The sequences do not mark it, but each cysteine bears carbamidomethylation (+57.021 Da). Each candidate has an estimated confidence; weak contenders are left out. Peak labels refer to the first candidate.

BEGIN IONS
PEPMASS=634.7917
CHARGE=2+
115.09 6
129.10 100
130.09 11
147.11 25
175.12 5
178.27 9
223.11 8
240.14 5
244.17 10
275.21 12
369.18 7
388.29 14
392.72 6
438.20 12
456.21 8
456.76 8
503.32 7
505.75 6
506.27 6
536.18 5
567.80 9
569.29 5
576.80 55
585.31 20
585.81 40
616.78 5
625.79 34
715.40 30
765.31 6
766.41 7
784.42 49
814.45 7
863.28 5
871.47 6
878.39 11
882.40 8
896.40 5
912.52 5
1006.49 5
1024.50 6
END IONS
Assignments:
  147.11 y1
  275.21 y2
  388.29 y3
  503.32 y4
  715.40 y6
  882.40 y7
  505.75 y8^2
  129.10 y1-H2O
  130.09 y1-NH3
  784.42 y7-H3PO4
  392.72 y7-H3PO4^2
  912.52 y8-H3PO4
  456.76 y8-H3PO4^2
  369.18 b3-H2O
  456.21 b4-H3PO4
  536.18 b4-H2O
  863.28 b7-H2O
  896.40 b8-H3PO4
  1024.50 b9-H3PO4
  585.81 prec-H3PO4^2
  625.79 prec-H2O^2
  569.29 int. PDDLK
Suggested sequence: EEKS[Phospho]PDDLKK
Certainty: 99%
Molecular formula: C50H86N13O23P | Monoisotopic mass: 1267.5697 Da | Intensity explained: 67% | Bond coverage: 7 of 9

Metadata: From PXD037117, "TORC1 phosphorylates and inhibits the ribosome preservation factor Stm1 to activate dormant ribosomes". Organisms in this study: Saccharomyces cerevisiae and Homo sapiens. Sample details: extract: phosphopeptides (Fe(III)-IMAC enrichment). Measured on Orbitrap Fusion Lumos.